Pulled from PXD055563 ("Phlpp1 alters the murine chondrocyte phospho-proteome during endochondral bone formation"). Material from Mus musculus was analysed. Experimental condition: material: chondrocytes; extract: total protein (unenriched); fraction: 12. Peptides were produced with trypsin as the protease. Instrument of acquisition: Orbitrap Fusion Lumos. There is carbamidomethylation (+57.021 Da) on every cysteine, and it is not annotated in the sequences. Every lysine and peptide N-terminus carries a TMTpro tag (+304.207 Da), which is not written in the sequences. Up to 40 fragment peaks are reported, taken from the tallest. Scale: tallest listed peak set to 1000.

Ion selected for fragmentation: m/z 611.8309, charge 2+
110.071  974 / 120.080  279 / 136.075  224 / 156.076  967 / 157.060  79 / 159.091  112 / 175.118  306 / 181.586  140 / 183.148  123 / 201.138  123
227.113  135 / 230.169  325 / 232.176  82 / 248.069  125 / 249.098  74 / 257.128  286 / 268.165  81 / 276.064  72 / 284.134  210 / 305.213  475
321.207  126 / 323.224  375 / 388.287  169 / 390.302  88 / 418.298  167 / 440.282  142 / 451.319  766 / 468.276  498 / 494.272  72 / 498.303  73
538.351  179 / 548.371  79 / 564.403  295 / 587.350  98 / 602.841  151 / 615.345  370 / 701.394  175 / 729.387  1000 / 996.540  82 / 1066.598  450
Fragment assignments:
* 110.071 = H immonium
* 120.080 = F immonium
* 136.075 = Y immonium
* 156.076 = y1
* 227.113 = y2
* 268.165 = int PIG
* 284.134 = y3
* 305.213 = intact tag
* 440.282 = a1
* 468.276 = b1
* 494.272 = y5
* 587.350 = a2
* 615.345 = b2
* 701.394 = a3
* 729.387 = b3
* 996.540 = b6
Matches:
  YFNPIGAH | 99%
Molecular formula: C52[13C]7H84N12[15N]2O14
Calculated mass: 1221.6467 Da
Mass error: +0.4 ppm
Backbone bonds with an ion: 6 of 7
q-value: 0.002
Organism: Mus musculus
Measured neutral mass: 1221.647 Da
Residues whose order the peaks leave open: P4-I5